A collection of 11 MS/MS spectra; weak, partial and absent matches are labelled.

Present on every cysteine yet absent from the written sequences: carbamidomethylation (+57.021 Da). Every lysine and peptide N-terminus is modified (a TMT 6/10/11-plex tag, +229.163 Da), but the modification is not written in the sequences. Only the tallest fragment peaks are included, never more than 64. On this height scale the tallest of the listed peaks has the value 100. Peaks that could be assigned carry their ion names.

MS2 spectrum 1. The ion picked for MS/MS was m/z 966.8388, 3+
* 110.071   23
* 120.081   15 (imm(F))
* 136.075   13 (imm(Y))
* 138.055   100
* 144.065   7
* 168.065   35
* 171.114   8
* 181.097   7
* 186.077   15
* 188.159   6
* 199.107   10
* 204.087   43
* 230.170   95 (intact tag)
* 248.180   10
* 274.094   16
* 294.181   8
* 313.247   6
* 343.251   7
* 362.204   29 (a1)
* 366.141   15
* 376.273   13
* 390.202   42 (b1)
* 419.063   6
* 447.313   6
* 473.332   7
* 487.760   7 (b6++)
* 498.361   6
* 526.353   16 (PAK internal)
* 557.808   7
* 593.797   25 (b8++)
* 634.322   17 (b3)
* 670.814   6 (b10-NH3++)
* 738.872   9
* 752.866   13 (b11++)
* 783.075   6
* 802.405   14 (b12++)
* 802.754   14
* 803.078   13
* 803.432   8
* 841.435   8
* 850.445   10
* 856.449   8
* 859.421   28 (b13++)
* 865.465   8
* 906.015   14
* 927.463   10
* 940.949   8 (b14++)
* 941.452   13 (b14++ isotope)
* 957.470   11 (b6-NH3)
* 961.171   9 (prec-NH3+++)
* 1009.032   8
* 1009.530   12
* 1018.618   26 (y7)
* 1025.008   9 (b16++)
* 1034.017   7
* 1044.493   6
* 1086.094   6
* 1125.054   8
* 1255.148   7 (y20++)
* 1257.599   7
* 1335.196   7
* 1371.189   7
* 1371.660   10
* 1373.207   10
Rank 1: CPFPSRPDNGFVNYPAKPTLY, 0.90
Mods: only the fixed ones | Precursor mass error: +0.2 ppm

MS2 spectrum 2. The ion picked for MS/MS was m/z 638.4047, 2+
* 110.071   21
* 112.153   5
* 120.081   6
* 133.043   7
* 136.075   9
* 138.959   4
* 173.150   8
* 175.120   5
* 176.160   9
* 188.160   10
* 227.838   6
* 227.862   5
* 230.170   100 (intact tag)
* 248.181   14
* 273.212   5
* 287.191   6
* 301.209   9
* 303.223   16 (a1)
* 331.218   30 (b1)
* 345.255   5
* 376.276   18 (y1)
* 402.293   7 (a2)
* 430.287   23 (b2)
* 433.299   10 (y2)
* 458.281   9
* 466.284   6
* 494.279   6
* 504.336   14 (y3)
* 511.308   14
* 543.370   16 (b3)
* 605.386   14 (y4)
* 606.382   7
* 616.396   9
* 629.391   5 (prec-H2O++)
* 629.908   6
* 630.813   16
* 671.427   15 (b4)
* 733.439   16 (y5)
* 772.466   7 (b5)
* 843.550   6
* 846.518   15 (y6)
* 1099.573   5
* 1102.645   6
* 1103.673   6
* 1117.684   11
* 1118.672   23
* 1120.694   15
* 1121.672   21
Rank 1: TVLQTAGK, 0.99
Mods: only the fixed ones | Precursor mass error: -1.2 ppm

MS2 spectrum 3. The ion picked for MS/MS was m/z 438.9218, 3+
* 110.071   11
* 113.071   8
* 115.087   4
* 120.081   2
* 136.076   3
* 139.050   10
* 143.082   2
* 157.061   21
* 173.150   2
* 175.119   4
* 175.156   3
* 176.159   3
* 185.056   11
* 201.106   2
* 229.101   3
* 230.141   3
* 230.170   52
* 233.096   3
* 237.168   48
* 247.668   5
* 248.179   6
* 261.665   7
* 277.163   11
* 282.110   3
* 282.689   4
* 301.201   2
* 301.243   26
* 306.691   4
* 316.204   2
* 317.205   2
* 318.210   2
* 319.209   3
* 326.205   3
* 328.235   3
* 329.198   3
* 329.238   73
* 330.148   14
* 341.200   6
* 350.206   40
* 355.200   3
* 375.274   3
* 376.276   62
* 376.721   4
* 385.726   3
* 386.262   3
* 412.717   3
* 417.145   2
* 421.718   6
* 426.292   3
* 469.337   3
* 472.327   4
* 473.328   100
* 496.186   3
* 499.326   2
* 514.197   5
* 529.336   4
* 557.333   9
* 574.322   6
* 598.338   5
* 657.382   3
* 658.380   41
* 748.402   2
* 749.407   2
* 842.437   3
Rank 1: unknown

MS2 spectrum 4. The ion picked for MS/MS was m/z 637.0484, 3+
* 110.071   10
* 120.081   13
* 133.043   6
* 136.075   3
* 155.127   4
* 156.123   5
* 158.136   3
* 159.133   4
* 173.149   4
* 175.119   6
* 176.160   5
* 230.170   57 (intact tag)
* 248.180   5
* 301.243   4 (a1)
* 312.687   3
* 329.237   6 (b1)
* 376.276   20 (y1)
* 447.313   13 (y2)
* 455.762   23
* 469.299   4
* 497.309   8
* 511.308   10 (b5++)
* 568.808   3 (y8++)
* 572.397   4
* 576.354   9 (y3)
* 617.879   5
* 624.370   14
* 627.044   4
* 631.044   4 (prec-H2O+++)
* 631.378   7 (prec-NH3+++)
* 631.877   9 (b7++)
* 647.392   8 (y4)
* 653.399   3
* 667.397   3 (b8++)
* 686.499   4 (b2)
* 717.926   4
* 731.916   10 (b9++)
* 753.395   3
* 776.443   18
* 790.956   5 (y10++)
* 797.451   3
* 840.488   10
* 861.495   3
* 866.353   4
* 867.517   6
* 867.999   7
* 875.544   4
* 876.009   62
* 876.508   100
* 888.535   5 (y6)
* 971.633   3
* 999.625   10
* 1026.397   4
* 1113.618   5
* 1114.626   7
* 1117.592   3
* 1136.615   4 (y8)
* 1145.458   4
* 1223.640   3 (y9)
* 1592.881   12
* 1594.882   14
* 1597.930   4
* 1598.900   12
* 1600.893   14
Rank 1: VKSPELQAEAK with a sodium ion in place of a proton (+21.982 Da) (unlocalised), 0.90

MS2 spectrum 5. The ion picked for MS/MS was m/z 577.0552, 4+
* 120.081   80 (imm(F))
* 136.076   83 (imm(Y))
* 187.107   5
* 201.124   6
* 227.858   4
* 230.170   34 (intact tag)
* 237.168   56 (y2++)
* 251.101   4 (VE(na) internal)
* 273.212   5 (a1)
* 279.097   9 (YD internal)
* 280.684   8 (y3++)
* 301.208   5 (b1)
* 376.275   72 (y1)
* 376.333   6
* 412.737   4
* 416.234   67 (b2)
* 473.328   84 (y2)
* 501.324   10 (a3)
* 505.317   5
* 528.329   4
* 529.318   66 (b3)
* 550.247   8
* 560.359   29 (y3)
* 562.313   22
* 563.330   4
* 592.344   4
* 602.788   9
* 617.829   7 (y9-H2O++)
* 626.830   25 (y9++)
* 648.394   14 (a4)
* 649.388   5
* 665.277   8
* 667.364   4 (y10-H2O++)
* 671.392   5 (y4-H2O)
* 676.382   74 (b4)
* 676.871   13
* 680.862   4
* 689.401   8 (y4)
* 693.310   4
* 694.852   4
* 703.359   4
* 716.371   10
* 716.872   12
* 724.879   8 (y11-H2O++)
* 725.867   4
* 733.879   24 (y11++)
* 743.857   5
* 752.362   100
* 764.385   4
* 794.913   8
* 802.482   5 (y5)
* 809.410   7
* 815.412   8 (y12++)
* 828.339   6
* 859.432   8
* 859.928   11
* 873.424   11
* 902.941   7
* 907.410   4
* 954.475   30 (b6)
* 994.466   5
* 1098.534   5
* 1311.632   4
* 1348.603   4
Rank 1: ADLFYDVEALDLESPK with a sodium ion in place of a proton (+21.982 Da) (unlocalised), 0.90

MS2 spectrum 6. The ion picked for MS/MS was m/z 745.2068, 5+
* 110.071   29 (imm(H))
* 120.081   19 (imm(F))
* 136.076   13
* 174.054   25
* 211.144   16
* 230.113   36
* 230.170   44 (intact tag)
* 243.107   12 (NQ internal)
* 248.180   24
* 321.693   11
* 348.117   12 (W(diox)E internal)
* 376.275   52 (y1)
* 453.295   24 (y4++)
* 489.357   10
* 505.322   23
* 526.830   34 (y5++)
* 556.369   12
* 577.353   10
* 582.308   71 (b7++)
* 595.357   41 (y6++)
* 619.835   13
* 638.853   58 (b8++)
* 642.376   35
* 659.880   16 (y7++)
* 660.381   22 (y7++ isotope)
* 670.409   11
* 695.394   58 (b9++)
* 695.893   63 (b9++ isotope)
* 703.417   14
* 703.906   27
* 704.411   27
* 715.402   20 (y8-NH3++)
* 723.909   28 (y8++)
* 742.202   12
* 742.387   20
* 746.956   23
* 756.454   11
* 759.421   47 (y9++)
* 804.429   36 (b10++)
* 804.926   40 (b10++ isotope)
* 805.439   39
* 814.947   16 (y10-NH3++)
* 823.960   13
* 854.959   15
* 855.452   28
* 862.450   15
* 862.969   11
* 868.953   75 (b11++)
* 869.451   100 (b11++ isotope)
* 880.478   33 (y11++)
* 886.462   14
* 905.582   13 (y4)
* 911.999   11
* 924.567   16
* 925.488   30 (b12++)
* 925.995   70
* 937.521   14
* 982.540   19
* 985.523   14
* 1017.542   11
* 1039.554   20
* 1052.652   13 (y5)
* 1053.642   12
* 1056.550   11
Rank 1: SMGGKEDLIW(diox)ELLNQAQEHFGKDK, 0.90
Mods: dioxidation on W10 | Precursor mass error: +0.5 ppm

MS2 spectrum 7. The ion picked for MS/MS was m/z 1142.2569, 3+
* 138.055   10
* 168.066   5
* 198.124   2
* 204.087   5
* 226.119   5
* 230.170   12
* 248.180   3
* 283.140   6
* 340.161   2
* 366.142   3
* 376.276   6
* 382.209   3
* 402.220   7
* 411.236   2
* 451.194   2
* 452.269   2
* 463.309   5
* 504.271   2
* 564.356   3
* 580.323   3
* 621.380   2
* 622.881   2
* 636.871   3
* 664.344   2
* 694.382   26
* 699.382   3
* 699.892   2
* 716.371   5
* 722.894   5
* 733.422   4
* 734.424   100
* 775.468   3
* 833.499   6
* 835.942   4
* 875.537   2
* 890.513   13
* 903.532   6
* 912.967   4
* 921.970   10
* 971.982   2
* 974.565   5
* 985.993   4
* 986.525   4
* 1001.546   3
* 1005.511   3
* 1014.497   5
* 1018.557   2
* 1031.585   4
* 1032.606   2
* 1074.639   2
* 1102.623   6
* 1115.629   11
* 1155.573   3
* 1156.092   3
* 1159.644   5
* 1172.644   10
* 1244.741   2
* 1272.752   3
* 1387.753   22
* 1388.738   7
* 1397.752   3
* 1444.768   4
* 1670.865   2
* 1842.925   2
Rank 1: no confident match

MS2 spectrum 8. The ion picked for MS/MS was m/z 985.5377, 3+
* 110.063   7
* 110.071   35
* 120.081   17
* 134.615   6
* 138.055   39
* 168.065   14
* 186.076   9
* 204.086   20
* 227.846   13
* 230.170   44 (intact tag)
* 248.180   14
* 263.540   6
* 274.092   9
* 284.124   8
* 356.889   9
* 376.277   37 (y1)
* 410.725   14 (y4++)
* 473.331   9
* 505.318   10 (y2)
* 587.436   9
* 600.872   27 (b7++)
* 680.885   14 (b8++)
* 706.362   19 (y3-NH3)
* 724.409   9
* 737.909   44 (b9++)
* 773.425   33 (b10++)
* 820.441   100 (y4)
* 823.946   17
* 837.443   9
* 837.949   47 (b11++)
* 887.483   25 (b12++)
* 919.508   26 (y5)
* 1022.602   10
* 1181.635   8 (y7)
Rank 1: KLGQSLDCNAEVYVVPW(diox)EK, 0.90
Mods: dioxidation on W17 | Precursor mass error: +2.9 ppm

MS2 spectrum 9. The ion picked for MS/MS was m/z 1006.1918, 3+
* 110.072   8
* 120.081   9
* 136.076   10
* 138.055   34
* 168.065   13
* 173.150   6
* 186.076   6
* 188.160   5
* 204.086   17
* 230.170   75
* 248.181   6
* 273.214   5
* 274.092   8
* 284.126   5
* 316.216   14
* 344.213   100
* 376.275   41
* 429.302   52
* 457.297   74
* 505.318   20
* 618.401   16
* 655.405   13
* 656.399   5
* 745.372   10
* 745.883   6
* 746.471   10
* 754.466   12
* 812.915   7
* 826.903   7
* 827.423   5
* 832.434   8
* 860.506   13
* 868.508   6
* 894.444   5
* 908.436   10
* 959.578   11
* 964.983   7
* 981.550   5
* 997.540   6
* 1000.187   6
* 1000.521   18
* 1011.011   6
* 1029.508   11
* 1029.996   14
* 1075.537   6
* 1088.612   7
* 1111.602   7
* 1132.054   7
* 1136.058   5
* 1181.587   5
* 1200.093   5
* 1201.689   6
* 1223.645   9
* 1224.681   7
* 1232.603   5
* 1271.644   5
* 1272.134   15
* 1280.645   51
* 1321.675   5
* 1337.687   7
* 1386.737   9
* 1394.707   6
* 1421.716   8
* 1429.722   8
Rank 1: unknown

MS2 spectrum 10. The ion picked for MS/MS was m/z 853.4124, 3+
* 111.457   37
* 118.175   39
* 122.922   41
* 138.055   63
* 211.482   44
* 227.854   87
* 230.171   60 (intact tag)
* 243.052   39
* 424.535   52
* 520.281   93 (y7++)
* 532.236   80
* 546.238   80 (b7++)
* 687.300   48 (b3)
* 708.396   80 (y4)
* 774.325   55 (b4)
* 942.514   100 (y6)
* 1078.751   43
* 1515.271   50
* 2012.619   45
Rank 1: CHCSPGYVAEAGPPHCTAK at M+1, 0.90
Mods: only the fixed ones

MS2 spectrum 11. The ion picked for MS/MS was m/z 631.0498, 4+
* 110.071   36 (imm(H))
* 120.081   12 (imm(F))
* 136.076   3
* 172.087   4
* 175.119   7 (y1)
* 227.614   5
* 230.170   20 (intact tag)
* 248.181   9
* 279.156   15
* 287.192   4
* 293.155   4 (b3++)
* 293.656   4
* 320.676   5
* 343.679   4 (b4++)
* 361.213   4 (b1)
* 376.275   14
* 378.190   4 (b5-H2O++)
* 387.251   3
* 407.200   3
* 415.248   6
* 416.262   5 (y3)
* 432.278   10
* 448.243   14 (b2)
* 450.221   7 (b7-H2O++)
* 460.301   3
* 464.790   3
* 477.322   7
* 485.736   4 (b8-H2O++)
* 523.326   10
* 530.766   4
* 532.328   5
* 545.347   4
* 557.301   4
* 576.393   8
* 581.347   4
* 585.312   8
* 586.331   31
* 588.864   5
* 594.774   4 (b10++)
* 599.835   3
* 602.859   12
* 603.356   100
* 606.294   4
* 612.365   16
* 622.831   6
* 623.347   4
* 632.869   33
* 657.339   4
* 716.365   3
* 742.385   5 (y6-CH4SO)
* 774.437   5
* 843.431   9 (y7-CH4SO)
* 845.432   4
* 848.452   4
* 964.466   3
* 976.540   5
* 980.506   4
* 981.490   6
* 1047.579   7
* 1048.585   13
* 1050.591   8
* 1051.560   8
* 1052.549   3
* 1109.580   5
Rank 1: MSHTSGSAAEAFAHTM(ox)QDLQR, 0.50

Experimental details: The biological material was derived from Homo sapiens. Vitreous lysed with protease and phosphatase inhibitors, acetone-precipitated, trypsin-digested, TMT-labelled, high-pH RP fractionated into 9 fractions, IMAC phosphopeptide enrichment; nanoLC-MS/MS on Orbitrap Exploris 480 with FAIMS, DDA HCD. Recorded for this sample: material: vitreous humor. Proteolysis was carried out with trypsin. Measured on Orbitrap Exploris 480 (HCD).